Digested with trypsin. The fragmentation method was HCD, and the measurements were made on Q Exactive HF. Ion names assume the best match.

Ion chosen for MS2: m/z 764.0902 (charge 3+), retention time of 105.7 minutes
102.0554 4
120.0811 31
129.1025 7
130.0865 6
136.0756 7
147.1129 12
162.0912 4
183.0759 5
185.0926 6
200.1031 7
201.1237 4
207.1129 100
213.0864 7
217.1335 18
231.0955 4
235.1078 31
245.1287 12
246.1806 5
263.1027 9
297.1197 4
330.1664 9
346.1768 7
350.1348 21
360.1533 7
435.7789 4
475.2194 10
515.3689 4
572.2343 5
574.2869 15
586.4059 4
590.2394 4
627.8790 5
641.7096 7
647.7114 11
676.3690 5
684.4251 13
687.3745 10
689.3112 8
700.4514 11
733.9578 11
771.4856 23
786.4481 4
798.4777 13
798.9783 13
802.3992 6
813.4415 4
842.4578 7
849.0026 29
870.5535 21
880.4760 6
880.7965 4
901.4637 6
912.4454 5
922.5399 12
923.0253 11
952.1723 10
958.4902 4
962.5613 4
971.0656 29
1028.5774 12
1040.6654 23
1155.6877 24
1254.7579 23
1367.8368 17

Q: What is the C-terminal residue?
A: K, lysine.

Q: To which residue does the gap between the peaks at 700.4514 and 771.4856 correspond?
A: The difference is 71.0342, which corresponds to alanine (A), residue mass 71.0371.

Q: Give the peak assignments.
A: immonium E 102.0554 | immonium F 120.0811 | y1-18 129.1025 | y1-17 130.0865 | y1 147.1129 | int. DP-28 185.0926 | a2 207.1129 | int. DP 213.0864 | int. PF-28 217.1335 | b2 235.1078 | int. PF 245.1287 | y2 246.1806 | int. FD 263.1027 | int. TEV 330.1664 | int. PFT 346.1768 | b3 350.1348 | int. FDP 360.1533 | y8(2+) 435.7789 | int. PFTE 475.2194 | y4 515.3689 | int. PFTEV 574.2869 | y5 586.4059 | y12(2+) 627.8790 | y18(3+) 647.7114 | y13(2+) 684.4251 | int. PFTEVI 687.3745 | y6 700.4514 | y14(2+) 733.9578 | y7 771.4856 | y15(2+) 798.4777 | y15(2+) 13C 798.9783 | y16(2+) 849.0026 | y8 870.5535 | y17(2+) 922.5399 | y18-17(2+) 962.5613 | y18(2+) 971.0656 | y19(2+) 1028.5774 | y10 1040.6654 | y11 1155.6877 | y12 1254.7579 | y13 1367.8368

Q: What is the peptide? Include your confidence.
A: SFDPFTEVIVDGIVANALRVK (prob. 99%)